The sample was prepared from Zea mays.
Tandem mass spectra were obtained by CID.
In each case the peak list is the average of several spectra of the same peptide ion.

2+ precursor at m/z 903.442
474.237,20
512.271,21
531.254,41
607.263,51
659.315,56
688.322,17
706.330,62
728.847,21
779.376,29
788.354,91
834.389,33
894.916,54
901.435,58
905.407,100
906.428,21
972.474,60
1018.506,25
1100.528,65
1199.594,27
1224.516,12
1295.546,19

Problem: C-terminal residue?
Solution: Arginine, R.

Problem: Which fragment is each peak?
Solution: 474.237: y4 | 531.254: y5 | 607.263: b5 | 659.315: y6 | 688.322: b6-H2O | 706.330: b6 | 728.847: y13^2 | 779.376: y14^2 | 788.354: y7 | 834.389: b7 | 894.916: precursor-NH3^2 | 901.435: y8 | 972.474: y9 | 1018.506: b9 | 1100.528: y10 | 1199.594: y11

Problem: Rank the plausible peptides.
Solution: FTTQEVQALEQGGNQR - confident

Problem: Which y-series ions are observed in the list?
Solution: y4, y5, y6, y7, y8, y9, y10, y11, y13 and y14.

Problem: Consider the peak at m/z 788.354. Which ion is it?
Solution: That peak, m/z 788.354, is y7: the last 7 residues (EQGGNQR), charge 1+.